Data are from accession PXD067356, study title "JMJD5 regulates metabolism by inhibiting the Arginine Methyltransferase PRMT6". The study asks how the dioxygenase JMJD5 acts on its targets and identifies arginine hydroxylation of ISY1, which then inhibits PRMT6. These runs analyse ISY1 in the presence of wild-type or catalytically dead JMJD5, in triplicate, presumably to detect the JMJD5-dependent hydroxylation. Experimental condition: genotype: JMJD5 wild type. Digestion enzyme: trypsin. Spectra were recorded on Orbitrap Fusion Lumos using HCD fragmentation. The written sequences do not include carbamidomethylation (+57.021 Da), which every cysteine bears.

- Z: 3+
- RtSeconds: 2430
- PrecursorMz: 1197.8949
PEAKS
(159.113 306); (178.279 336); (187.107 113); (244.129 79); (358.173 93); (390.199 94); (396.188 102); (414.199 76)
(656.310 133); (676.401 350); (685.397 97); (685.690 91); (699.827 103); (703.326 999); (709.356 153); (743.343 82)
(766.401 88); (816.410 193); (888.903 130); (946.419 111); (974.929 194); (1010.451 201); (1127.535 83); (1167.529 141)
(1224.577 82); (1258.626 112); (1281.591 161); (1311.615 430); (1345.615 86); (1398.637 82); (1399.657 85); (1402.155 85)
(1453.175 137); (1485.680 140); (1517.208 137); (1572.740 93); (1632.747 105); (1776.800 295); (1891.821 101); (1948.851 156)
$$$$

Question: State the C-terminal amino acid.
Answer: Lysine [K].

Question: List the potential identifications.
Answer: SVGSTQQTLENISNIAGN(deam)GSFSSPSSSHLPSENEK
Confidence: 99%

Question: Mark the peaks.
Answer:
| m/z | ion |
|---|---|
| 159.113 | a2+ |
| 187.107 | b2+ |
| 244.129 | b3+ |
| 358.173 | int TQQ |
| 390.199 | y3+ |
| 414.199 | b5-H2O+ |
| 656.310 | y12++ |
| 699.827 | y13++ |
| 703.326 | y6+ |
| 743.343 | y14++ |
| 816.410 | y7+ |
| 888.903 | y17++ |
| 946.419 | y18++ |
| 974.929 | y19++ |
| 1010.451 | y20++ |
| 1127.535 | y10+ |
| 1167.529 | y23++ |
| 1258.626 | b12+ |
| 1311.615 | y12+ |
| 1345.615 | y26++ |
| 1398.637 | y13+ |
| 1402.155 | y27++ |
| 1485.680 | y14+ |
| 1632.747 | y15+ |
| 1776.800 | y17+ |
| 1891.821 | y18+ |
| 1948.851 | y19+ |

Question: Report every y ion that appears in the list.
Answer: y3, y6, y7, y10, y12, y13, y14, y15, y17, y18, y19, y20, y23, y26 and y27.